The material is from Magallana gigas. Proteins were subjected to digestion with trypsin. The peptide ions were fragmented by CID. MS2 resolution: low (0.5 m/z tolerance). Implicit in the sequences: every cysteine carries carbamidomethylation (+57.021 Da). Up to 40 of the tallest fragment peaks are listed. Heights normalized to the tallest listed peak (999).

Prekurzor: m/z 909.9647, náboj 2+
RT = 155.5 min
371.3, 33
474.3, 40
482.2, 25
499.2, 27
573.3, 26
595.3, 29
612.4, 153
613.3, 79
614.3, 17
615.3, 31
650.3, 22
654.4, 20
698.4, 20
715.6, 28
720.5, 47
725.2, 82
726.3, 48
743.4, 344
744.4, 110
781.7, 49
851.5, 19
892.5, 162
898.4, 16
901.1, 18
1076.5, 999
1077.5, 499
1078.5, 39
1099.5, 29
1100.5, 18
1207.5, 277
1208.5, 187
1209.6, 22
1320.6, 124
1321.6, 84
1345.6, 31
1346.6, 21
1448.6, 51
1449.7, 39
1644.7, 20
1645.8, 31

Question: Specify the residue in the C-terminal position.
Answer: Arginine, written R.

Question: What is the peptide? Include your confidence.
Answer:
1. DAALQLMPQMFVDALR, 0.99

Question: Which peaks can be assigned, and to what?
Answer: 371.3: b_4, 474.3: y_4, 482.2: b_5-17, 499.2: b_5, 573.3: y_5, 595.3: b_6-17, 612.4: b_6, 613.3: b_6 iso1, 720.5: y_6, 725.2: b_7-18 or y_12^2, 743.4: b_7, 744.4: b_7 iso1, 781.7: y_13^2, 851.5: y_7, 1076.5: y_9, 1077.5: y_9 iso1, 1099.5: b_10, 1100.5: b_10 iso1, 1207.5: y_10, 1208.5: y_10 iso1, 1320.6: y_11, 1321.6: y_11 iso1, 1345.6: b_12, 1346.6: b_12 iso1, 1448.6: y_12, 1449.7: y_12 iso1, 1644.7: b_15

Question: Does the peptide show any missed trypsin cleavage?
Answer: Missed sites: 0.

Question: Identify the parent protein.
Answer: Threonine synthase-like 1 (CGI_10009616, K1PRV2), residues 504 to 519 (other genes whose proteins hold it: 4).